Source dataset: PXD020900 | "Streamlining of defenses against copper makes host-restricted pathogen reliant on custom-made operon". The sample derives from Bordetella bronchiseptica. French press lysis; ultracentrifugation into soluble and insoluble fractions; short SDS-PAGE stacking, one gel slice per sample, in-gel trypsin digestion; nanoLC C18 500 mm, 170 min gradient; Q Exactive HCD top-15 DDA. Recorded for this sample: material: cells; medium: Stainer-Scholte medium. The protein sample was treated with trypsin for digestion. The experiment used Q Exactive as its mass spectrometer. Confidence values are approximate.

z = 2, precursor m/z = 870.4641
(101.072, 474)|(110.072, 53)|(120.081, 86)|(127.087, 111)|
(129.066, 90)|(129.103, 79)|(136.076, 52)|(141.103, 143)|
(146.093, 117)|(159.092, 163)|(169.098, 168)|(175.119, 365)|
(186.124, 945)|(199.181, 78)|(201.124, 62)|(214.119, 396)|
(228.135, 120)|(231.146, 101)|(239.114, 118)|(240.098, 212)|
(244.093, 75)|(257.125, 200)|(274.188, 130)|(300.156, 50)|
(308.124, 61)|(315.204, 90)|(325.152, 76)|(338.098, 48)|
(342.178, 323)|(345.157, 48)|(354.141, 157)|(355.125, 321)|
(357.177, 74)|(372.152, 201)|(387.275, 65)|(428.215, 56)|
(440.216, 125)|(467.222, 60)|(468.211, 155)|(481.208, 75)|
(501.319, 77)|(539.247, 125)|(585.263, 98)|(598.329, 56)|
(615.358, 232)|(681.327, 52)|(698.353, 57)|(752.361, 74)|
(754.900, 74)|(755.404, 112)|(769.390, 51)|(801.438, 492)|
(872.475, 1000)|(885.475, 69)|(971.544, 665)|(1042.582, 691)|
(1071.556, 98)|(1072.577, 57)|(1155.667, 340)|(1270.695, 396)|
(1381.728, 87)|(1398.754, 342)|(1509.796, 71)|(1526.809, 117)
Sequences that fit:
#1 NVQQDLAVAWNNIVR, probability 0.99
Modified residues: none
Theoretical neutral mass: 1738.9115 Da
Matched intensity: 75%
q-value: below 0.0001
Species: Bordetella bronchiseptica
Neutral mass: 1738.914 Da
Assignments: 872.475 = y7; 186.124 = a2; 1042.582 = y9; 971.544 = y8; 801.438 = y6; 101.072 = immonium Q; 1270.695 = y11; 214.119 = b2; 175.119 = y1; 1398.754 = y12; 1155.667 = y10; 342.178 = b3; 615.358 = y5; 372.152 = int(QQD); 257.125 = int(QQ); 159.092 = immonium W; 274.188 = y2; 228.135 = int(VQ); 1526.809 = y13; 755.404 = y13-18(2+)+i; 585.263 = b5; 1381.728 = y12-17; 501.319 = y4; 325.152 = b3-17; 244.093 = int(QD); 754.900 = y13-18(2+); 357.177 = int(QDL); 752.361 = b7-17; 1509.796 = y13-17; 387.275 = y3; 698.353 = b6; 428.215 = int(QDLA); 598.329 = y5-17; 681.327 = b6-17; 769.390 = b7; 300.156 = int(DLA)